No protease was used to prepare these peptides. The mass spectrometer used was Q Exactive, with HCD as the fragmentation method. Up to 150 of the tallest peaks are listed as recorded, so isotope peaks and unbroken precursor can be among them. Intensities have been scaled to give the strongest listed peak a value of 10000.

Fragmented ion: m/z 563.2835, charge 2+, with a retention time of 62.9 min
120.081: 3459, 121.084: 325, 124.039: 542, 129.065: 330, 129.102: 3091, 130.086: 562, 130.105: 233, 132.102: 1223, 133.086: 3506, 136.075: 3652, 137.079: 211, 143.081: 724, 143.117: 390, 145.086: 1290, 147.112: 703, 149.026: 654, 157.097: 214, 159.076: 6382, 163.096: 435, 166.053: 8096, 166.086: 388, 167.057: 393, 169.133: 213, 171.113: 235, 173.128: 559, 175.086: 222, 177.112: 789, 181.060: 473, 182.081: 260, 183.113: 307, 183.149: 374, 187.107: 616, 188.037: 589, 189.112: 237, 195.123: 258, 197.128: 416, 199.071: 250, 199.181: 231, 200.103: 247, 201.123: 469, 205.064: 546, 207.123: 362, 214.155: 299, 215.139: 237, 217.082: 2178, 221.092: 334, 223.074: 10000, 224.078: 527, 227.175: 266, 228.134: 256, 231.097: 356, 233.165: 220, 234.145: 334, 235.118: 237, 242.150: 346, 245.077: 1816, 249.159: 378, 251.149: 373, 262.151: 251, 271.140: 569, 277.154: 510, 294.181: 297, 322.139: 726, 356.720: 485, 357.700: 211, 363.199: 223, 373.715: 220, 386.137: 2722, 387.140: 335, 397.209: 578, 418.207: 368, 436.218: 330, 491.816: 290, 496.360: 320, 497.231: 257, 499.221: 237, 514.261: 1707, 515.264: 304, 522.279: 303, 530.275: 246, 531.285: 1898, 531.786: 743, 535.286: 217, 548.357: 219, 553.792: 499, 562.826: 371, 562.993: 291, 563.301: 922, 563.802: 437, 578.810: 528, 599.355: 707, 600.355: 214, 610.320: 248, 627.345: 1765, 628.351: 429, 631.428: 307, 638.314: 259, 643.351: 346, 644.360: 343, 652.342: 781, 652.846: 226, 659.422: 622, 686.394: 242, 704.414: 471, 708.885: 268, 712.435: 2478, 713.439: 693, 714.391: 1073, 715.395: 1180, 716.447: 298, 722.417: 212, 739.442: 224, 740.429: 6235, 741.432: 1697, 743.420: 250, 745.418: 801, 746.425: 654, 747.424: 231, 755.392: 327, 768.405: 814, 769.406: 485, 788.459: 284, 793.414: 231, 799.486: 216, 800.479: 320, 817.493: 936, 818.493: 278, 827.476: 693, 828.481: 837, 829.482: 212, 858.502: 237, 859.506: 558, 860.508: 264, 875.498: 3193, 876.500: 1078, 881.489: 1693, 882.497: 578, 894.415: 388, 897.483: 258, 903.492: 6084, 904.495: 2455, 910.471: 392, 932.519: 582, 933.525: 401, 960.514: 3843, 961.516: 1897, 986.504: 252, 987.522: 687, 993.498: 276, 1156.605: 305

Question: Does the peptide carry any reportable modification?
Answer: Yes, this peptide has oxidation on M9.

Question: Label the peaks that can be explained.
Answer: 223.074 [y2+] | 166.053 [y1+] | 159.076 [y2-CH4SO+] | 740.429 [b6+] | 903.492 [b7+] | 960.514 [b8+] | 136.075 [Y immonium] | 875.498 [a7+] | 386.137 [y3+] | 712.435 [a6+] | 904.495 [b7+ isotope] | 217.082 [a2+] | 531.285 [prec-CH4SO++] | 961.516 [b8+ isotope] | 245.077 [b2+] | 627.345 [b5+] | 514.261 [b4+] | 741.432 [b6+ isotope] | 881.489 [y7+] | 876.500 [a7+ isotope] | 817.493 [y7-CH4SO+] | 768.405 [y6+] | 531.786 [prec-CH4SO++ isotope] | 322.139 [y3-CH4SO+] | 713.439 [a6+ isotope] | 932.519 [a8+] | 882.497 [y7+ isotope] | 205.064 [y2-H2O+] | 224.078 [y2+ isotope] | 277.154 [int LY] | 769.406 [y6+ isotope] | 628.351 [b5+ isotope] | 933.525 [a8+ isotope] | 167.057 [y1+ isotope] | 249.159 [int LY-CO] | 387.140 [y3+ isotope] | 221.092 [int YG] | 496.360 [int LRLL] | 515.264 [b4+ isotope] | 818.493 [y7-CH4SO+ isotope] | 993.498 [y8-NH3+] | 227.175 [int LL] | 497.231 [b4-NH3+] | 610.320 [b5-NH3+] | 499.221 [y4+] | 199.181 [int LL-CO] | 722.417 [b6-H2O+] | 137.079 [Y immonium isotope]

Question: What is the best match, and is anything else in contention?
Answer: DELRLLYGM[Oxidation] (confidence 99%)

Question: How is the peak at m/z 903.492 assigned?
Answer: At m/z 903.492 the ion is b7+, which denotes the first 7 residues (DELRLLY), charge 1+.

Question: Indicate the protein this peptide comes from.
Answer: Ribosomal biogenesis protein LAS1L (LAS1L, Q9Y4W2), residues 109 to 117.